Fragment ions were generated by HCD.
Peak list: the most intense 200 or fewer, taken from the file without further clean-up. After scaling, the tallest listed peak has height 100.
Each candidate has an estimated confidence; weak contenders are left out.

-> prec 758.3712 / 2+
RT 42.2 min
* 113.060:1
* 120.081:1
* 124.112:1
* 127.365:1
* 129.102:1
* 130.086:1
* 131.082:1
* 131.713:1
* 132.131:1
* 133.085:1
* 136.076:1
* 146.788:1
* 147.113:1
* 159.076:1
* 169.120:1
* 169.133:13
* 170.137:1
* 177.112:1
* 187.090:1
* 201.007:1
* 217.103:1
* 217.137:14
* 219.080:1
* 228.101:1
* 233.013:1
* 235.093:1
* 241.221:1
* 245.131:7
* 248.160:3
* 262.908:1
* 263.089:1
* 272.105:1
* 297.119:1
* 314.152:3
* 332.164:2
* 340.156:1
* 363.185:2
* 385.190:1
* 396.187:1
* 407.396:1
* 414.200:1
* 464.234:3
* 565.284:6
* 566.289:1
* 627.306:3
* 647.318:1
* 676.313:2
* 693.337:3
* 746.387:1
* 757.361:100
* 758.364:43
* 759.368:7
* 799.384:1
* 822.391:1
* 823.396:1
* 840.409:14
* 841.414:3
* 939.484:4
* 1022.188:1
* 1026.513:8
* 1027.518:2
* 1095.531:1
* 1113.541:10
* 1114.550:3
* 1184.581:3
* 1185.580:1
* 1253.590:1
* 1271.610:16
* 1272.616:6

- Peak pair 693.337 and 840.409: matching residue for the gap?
  The match is phenylalanine (F): gap 147.072, residue mass 147.068.

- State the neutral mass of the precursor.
  By the relation M = (m/z − 1.00728) × 2, M is 1514.728 Da.

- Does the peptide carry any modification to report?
  No modifications to list.

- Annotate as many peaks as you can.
  147.113 y1; 248.160 y2; 363.185 y3; 464.234 y4; 565.284 y5; 693.337 y6; 840.409 y7; 939.484 y8; 1026.513 y9; 1113.541 y10; 1184.581 y11; 1271.610 y12; 245.131 b2; 332.164 b3; 129.102 y1-H2O; 130.086 y1-NH3; 676.313 y6-NH3; 822.391 y7-H2O; 1095.531 y10-H2O; 1253.590 y12-H2O; 627.306 y12-H2O²⁺; 314.152 b3-H2O; 385.190 b4-H2O; 217.137 a2; 131.082 int. SA-CO; 159.076 int. SA; 219.080 int. MS; 120.081 F immonium; 566.289 y5 isotope; 823.396 y7-H2O isotope; 841.414 y7 isotope; 1027.518 y9 isotope; 1114.550 y10 isotope; 1185.580 y11 isotope; 1272.616 y12 isotope

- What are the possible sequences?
  LMSASSVFQTTDTK (prob. 0.99)